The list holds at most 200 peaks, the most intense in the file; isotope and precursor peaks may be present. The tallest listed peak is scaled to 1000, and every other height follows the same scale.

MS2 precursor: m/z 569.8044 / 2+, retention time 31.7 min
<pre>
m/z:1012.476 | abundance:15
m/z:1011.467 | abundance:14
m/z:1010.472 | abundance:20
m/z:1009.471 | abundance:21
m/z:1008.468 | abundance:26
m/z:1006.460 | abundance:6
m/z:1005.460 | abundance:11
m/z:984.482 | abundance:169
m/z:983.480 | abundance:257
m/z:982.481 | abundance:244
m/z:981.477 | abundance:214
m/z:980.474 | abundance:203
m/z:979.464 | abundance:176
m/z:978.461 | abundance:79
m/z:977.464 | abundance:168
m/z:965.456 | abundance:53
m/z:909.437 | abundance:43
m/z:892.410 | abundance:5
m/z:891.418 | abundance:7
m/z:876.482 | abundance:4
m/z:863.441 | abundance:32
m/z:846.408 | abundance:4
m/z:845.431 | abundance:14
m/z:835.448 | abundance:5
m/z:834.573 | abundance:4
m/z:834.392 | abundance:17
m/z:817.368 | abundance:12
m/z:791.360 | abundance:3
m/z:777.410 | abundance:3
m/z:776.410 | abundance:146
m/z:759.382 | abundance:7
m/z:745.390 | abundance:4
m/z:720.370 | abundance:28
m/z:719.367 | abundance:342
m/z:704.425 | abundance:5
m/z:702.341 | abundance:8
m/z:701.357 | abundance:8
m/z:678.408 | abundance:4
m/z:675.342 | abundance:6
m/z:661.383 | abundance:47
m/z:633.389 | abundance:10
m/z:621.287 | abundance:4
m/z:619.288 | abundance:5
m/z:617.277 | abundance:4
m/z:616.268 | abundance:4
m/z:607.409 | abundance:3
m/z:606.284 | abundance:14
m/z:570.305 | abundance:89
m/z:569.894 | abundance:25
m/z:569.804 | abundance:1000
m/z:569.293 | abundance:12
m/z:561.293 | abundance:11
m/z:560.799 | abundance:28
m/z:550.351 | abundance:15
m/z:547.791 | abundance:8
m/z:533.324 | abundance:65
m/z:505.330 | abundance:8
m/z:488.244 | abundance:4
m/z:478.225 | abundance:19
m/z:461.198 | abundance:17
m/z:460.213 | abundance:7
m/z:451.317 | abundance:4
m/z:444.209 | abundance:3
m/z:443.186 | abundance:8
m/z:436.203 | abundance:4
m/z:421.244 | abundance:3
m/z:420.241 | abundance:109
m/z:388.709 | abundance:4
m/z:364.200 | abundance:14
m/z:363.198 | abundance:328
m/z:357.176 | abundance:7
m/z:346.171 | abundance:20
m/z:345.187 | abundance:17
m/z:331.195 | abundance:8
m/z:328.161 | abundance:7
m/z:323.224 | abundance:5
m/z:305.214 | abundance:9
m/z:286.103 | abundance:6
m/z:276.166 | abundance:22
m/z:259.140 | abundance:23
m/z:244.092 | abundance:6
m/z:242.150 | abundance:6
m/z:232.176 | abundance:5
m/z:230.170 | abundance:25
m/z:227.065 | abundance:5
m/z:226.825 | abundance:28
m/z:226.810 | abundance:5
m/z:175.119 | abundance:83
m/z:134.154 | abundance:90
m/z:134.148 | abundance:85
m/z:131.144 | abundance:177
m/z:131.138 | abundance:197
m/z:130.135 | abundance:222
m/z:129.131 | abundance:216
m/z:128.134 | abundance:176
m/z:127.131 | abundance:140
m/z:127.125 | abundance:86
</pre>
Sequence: [+304.2071]-DLQDSTR
ID confidence: near certain
Next best: none
Modifications: a TMTpro tag on the N-terminus; Calculated mass: 1137.5951 Da; Error: -0.7 ppm; Share of listed intensity explained: 67%; Bond coverage: 6 of 6; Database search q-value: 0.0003; Organism: Bdellovibrio bacteriovorus; Measured neutral mass: 1137.594 Da
Fragment matches: 569.804: prec^2+ | 719.367: y6 | 363.198: y3 | 130.135: tag reporter | 129.131: tag reporter | 131.138: tag reporter | 131.144: tag reporter | 128.134: tag reporter | 776.410: b4 | 127.131: tag reporter | 420.241: b1 | 134.154: tag reporter | 570.305: prec^2+ iso1 | 127.125: tag reporter | 134.148: tag reporter | 175.119: y1 | 533.324: b2 | 661.383: b3 | 863.441: b5 | 560.799: prec-H2O^2+ | 720.370: y6 iso1 | 259.140: y2-NH3 | 276.166: y2 | 346.171: y3-NH3 | 478.225: y4 | 461.198: y4-NH3 | 345.187: y3-H2O | 606.284: y5 | 364.200: y3 iso1 | 845.431: b5-H2O | 561.293: prec-NH3^2+ | 633.389: a3 | 305.214: whole tag | 505.330: a2 | 701.357: y6-H2O | 702.341: y6-NH3 | 460.213: y4-H2O | 357.176: int. LQD | 759.382: b4-NH3 | 242.150: int. LQ | 244.092: int. QD | 835.448: a5 | 846.408: b5-NH3 | 444.209: int. LQDS | 421.244: b1 iso1 | 777.410: b4 iso1

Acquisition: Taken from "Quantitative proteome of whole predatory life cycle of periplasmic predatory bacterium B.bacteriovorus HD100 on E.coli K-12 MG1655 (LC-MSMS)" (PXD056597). The biological source of the sample is Bdellovibrio bacteriovorus HD100. Sample details: strain: HD100 and K-12 MG1655; material: cell pellet; genotype: wild type; medium: Ca/HEPES buffer. The protease used was trypsin. The instrument was Orbitrap Fusion Lumos.